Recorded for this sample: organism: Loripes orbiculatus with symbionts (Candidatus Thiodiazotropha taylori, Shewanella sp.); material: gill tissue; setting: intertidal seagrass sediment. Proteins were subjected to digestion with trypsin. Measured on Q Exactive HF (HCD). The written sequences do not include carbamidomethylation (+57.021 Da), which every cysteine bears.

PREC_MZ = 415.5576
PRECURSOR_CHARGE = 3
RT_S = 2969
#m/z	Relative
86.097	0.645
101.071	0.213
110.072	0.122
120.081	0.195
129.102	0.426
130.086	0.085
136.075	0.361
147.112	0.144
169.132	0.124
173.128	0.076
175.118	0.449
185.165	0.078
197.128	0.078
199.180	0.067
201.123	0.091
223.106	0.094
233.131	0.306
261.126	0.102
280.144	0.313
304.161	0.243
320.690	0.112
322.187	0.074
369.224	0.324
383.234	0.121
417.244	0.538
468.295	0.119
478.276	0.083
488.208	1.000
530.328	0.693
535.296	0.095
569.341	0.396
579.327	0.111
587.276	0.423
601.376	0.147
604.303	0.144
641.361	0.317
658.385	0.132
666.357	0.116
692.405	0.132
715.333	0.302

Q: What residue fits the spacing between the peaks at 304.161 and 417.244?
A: Difference 113.083, in line with leucine or isoleucine (L/I) (residue mass 113.084).

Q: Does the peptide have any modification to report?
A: The answer is no.

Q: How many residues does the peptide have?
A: 10 amino acid residues.

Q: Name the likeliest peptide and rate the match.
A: SREDVQLIER
Estimated confidence: 99%
Close rivals: none found

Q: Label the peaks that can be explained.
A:
86.097	imm L/I
101.071	imm Q
175.118	y1
304.161	y2
320.690	y5-H2O²⁺
417.244	y3
488.208	b4
530.328	y4
587.276	b5
641.361	y5-NH3
658.385	y5
715.333	b6

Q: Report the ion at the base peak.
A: Identity of m/z 488.208: b4 - the first 4 residues (SRED), charge 1+.

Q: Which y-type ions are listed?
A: y1, y2, y3, y4 and y5.

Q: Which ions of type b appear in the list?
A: b4, b5 and b6.